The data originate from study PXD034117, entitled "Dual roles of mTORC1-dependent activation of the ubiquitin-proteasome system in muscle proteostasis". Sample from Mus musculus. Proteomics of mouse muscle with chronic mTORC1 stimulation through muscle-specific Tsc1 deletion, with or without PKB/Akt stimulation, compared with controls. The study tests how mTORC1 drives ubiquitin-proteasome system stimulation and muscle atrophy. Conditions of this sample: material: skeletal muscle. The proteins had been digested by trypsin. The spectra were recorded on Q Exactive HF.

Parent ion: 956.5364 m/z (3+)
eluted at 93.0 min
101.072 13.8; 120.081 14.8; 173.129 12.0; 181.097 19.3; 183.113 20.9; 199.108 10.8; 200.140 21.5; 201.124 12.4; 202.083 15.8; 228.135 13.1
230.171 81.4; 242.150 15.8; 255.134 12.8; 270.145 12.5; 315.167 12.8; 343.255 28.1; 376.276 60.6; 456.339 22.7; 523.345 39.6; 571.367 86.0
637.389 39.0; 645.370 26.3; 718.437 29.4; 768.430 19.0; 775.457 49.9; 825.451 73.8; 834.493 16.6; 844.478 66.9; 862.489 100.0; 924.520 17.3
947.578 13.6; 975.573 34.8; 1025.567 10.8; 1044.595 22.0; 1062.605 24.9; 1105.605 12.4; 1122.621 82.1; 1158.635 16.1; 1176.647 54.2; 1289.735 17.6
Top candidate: (+229.16)-LLDFGSLSNLQVTQPTVGMNFK(+229.16)
How sure: 99%
Next best: n/a
Elemental formula: C124[13C]8H213N29[15N]2O37S
Monoisotopic mass: 2866.5668 Da
Explained intensity: 95%
Protein match: Small ribosomal subunit protein eS17 (Rps17, P63276)
Protein positions: 108-129
Organism: Mus musculus
Neutral mass: 2866.587 Da
Order not fixed by the main ion series: Q11-Q14
Fragment matches:
101.072 13.8 "Imm-Q"; 120.081 14.8 "Imm-F"; 173.129 12.0 "int SL-CO"; 181.097 19.3 "int PT-H2O"; 183.113 20.9 "int SL-H2O"; 199.108 10.8 "int PT"; 200.140 21.5 "int NL-CO"; 201.124 12.4 "int SL"; 202.083 15.8 "int SN"; 228.135 13.1 "int NL"
230.171 81.4 "intact tag"; 242.150 15.8 "int LQ"; 255.134 12.8 "n/a"; 270.145 12.5 "n/a"; 315.167 12.8 "int LSN"; 343.255 28.1 "b1+"; 376.276 60.6 "y1+"; 456.339 22.7 "b2+"; 523.345 39.6 "y2+"; 571.367 86.0 "b3+"
637.389 39.0 "y3+"; 645.370 26.3 "n/a"; 718.437 29.4 "b4+"; 768.430 19.0 "y4+"; 775.457 49.9 "b5+"; 825.451 73.8 "y5+"; 834.493 16.6 "a6+"; 844.478 66.9 "b6-H2O+"; 862.489 100.0 "b6+"; 924.520 17.3 "y6+"
947.578 13.6 "a7+"; 975.573 34.8 "b7+"; 1025.567 10.8 "y7+"; 1044.595 22.0 "b8-H2O+"; 1062.605 24.9 "b8+"; 1105.605 12.4 "n/a"; 1122.621 82.1 "y8+"; 1158.635 16.1 "b9-H2O+"; 1176.647 54.2 "b9+"; 1289.735 17.6 "b10+"